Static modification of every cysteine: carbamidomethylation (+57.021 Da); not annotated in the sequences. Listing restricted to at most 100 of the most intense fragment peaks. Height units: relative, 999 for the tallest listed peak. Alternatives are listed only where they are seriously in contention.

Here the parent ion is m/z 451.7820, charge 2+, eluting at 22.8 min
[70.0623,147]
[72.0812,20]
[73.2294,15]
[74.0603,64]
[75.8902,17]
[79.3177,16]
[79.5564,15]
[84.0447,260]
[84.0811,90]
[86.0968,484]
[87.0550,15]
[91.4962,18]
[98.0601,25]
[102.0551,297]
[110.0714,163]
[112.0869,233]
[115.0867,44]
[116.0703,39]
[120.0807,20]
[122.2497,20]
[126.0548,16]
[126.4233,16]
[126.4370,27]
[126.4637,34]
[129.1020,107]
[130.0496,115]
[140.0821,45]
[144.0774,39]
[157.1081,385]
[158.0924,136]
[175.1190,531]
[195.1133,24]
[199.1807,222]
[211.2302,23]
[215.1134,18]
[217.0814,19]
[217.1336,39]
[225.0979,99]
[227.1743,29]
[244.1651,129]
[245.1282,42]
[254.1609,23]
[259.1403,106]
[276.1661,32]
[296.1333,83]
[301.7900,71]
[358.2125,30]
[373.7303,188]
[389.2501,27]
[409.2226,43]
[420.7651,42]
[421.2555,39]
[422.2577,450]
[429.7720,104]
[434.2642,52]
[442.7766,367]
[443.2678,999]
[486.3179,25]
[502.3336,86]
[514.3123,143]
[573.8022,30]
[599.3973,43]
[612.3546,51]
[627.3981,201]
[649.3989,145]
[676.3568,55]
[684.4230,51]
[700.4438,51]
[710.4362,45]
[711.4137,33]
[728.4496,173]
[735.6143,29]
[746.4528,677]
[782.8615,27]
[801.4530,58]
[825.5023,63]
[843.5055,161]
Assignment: RPFLLTR
Reliability: 0.50
Also possible: RPFIITR 0.50
Mass alone cannot separate the I and L versions.
Ion assignments (top candidate): 74.0603 immonium T; 86.0968 immonium L/I; 112.0869 immonium R-17; 120.0807 immonium F; 157.1081 y1-18; 158.0924 y1-17; 175.1190 y1; 199.1807 internal LL-28; 217.1336 internal PF-28; 227.1743 internal LL; 245.1282 internal PF; 254.1609 b2; 259.1403 y2-17; 276.1661 y2; 358.2125 internal PFL; 373.7303 y6(2+); 389.2501 y3; 442.7766 precursor-18(2+); 443.2678 precursor-17(2+); 486.3179 a4; 502.3336 y4; 514.3123 b4; 599.3973 a5; 627.3981 b5; 649.3989 y5; 710.4362 b6-18; 711.4137 b6-17; 728.4496 b6; 746.4528 y6

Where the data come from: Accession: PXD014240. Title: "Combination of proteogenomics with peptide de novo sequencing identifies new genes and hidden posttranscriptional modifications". The sample analysed here came from Sordaria macrospora. Sample details: strain: R19027 (wild type); genotype: wild type; genome: PRJNA391581; material: mycelium; time: 7 days; medium: BMM liquid medium; method: trypsin digestion, pH 8. Proteolysis was carried out with trypsin.